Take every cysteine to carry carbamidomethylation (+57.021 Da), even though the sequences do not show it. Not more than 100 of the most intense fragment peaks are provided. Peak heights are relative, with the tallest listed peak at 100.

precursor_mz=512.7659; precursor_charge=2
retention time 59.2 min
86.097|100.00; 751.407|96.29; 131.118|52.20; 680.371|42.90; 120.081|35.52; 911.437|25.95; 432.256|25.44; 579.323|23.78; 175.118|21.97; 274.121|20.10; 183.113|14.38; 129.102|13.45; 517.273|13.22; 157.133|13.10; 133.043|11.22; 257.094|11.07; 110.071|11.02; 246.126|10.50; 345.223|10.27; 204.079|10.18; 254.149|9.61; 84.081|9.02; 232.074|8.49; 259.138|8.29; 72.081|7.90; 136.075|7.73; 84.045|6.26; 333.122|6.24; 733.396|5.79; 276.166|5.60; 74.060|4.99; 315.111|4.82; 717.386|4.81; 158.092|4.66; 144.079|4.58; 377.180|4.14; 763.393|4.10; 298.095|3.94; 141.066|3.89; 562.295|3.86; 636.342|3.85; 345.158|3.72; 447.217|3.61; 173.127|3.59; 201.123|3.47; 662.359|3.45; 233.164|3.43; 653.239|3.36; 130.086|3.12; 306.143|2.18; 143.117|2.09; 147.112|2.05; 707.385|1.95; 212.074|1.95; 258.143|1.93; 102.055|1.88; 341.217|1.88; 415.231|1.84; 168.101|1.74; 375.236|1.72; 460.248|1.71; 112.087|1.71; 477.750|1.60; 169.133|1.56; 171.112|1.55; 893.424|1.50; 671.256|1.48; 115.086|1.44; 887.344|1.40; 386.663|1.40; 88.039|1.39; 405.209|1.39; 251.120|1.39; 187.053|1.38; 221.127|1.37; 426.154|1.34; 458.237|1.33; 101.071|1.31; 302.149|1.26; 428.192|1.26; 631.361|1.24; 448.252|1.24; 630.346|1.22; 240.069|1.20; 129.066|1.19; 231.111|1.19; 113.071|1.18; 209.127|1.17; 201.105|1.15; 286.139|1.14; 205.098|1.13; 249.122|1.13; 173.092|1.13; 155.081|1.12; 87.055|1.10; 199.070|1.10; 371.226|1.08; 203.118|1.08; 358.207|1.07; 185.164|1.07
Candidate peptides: {"LCATFGVTR": "very strong"}
Mods: only the fixed ones; Bond coverage: 8 of 8; From protein: acetyl-CoA C-acyltransferase (MEDL_21777, A0A8S3RL88); Position in protein: 226-234; Protein's organism: Mytilus edulis
Identified fragments: {"imm(V)": 72.081, "imm(T)": 74.060, "imm(L/I)": 86.097, "imm(R-17)": 112.087, "imm(F)": 120.081, "imm(C(cam))": 133.043, "internal-AT-18": 155.081, "y1-17": 158.092, "internal-AT": 173.092, "internal-VT-28": 173.127, "y1": 175.118, "internal-VT-18": 183.113, "internal-VT": 201.123, "internal-CA-28": 204.079, "internal-FG": 205.098, "internal-TF-28": 221.127, "internal-TF-18": 231.111, "internal-CA": 232.074, "a2": 246.126, "internal-TF": 249.122, "internal-GVT": 258.143, "y2-17": 259.138, "b2": 274.121, "y2": 276.166, "internal-TFG": 306.143, "internal-CAT-18": 315.111, "internal-CAT": 333.122, "b3": 345.158, "y3-17": 358.207, "y3": 375.236, "internal-ATFG": 377.180, "internal-TFGV": 405.209, "y4-17": 415.231, "b4-18": 428.192, "y4": 432.256, "y8-18^2+": 447.217, "y5-17": 562.295, "y5": 579.323, "y6-18": 662.359, "y6": 680.371, "y7-18": 733.396, "y7": 751.407, "y8-18": 893.424, "y8": 911.437}

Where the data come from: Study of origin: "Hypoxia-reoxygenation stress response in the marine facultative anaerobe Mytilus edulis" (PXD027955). Sample organism: Mytilus edulis. Conditions of this sample: material: digestive gland mitochondria; extract: phosphoprotein enrichment; treatment: hypoxia-reoxygenation (10 min anoxia, 15 min reoxygenation). Peptides were produced with trypsin as the protease. MS used: Q Exactive.